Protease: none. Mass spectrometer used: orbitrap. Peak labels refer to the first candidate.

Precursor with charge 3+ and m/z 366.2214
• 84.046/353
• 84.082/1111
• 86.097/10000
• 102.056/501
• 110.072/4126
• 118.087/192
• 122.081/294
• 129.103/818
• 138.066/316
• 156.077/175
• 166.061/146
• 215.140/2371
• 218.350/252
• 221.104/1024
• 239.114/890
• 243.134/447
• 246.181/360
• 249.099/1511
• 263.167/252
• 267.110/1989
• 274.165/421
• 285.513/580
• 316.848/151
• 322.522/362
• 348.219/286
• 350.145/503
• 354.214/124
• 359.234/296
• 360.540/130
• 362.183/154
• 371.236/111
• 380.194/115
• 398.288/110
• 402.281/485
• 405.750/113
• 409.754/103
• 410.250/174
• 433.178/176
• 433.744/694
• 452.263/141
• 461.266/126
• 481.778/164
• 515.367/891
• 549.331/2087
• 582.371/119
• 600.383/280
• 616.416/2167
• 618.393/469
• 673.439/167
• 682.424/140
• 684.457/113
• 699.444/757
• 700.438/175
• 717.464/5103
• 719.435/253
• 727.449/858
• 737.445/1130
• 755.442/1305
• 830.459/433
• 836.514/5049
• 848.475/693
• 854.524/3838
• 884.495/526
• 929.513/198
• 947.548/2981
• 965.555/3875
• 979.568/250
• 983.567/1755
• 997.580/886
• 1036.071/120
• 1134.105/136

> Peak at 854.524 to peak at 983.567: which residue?
Gap 129.043: glutamate (E), residue mass 129.043.

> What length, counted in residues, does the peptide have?
It has 9 residues.

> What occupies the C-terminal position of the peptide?
V = valine.

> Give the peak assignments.
immonium E-H2O 84.046, immonium K-NH3 84.082, immonium L/I 86.097, immonium E 102.056, immonium H 110.072, y1 118.087, a2 215.140, HT-H2O internal 221.104, HT internal 239.114, b2 243.134, y2 246.181, EH-H2O internal 249.099, EH internal 267.110, y7+++ 285.513, y6++ 359.234, b3-H2O 362.183, b3 380.194, LRK internal 398.288, y3 402.281, b8-NH3++ 481.778, y4 515.367, y5 616.416, y6-H2O 699.444, y6-NH3 700.438, y6 717.464, y7-H2O 836.514, y7 854.524, y8-H2O 965.555, b8 979.568, y8 983.567

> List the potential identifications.
LEHTTLRKV
P(correct): 99%